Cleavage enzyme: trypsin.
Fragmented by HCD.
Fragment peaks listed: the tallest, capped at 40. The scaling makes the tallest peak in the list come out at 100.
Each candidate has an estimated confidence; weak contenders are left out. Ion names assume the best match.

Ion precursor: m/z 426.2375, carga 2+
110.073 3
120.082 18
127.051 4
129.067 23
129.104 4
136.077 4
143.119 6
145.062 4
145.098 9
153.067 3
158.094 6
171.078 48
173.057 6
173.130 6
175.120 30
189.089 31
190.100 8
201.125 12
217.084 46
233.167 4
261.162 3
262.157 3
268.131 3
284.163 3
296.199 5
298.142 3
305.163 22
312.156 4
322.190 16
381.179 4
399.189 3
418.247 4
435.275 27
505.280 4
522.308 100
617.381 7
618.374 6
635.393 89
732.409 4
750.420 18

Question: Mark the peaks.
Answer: y_1 +R 175.120 | y_2 +F 322.190 | y_3 +I 435.275 | y_4 +S 522.308 | y_5 +L 635.393 | y_6 +D 750.420 | b_2 +TD 217.084 | y_1-NH3 158.094 | y_2-NH3 305.163 | y_3-NH3 418.247 | y_4-NH3 505.280 | y_5-H2O 617.381 | y_6-H2O 732.409 | b_3-H2O 312.156 | b_4-H2O 399.189 | a_2 189.089 | int LS-CO 173.130 | int LS 201.125 | int IF-CO 233.167 | int IF 261.162 | Imm-F 120.082

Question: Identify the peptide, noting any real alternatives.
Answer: TDLSIFR
Conf.: 0.99

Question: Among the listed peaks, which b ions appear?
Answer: b2.

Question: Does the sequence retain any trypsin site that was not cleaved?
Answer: None present.

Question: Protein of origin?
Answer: Abnormal spindle-like microcephaly-associated protein (ASPM, Q8IZT6), residues 640 to 646.